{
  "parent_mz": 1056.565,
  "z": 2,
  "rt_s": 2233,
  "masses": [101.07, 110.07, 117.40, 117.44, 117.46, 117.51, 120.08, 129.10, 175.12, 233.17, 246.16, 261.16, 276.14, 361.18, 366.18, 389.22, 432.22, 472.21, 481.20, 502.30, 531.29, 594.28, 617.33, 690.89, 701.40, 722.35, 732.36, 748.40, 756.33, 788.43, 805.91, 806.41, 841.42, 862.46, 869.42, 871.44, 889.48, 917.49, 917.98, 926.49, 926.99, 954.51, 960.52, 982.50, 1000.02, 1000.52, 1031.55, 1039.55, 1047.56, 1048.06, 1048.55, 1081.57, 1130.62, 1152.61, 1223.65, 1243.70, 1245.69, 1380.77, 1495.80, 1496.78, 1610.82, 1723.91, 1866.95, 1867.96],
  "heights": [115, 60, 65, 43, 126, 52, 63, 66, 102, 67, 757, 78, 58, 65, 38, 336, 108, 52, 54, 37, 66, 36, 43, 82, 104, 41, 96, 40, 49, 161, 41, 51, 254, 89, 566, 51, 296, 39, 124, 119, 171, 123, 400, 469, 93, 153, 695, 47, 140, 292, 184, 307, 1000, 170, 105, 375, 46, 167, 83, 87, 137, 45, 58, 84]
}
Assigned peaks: y1 175.12, y2 246.16, y3 361.18, y4 432.22, y5 531.29, y7 701.40, y8 788.43, y9 889.48, y10 960.52, y11 1031.55, y12 1130.62, y13 1243.70, y14 1380.77, y14^2 690.89, y15 1495.80, y15^2 748.40, y16 1610.82, y16^2 805.91, y17 1723.91, y17^2 862.46, y18^2 926.49, y19^2 1000.02, b2 261.16, b3 389.22, b4 502.30, b5 617.33, b6 732.36, b7 869.42, b8 982.50, b9 1081.57, b10 1152.61, b11 1223.65, b18 1866.95, y18-H2O^2 917.49, y18-NH3^2 917.98, a2 233.17, a7 841.42, a8 954.51, precursor-H2O^2 1047.56, precursor-NH3^2 1048.06, int(FQ) 276.14, int(DHI) 366.18, int(QIDD) 472.21, int(IDDH) 481.20, Q immonium 101.07, H immonium 110.07, F immonium 120.08, y16^2 13C 806.41, y18^2 13C 926.99, y19^2 13C 1000.52, b18 13C 1867.96
Putative peptide: IFQIDDHIVAATSGLVADAR, probability 0.99
Modifications: none
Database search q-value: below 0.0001
Protein's organism: Methanococcus maripaludis
Observed mass: 2111.115 Da
Residues whose order the peaks leave open: G14-L15

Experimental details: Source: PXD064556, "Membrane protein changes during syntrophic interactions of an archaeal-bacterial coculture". Species listed for the study: Nitratidesulfovibrio vulgaris str. Hildenborough and Methanococcus maripaludis S2. Experimental condition: material: whole cells; medium: CCMA medium, anaerobic, 37 °C; time: stationary phase. Enzyme: trypsin. How were the spectra acquired? On Orbitrap Exploris 480, using HCD.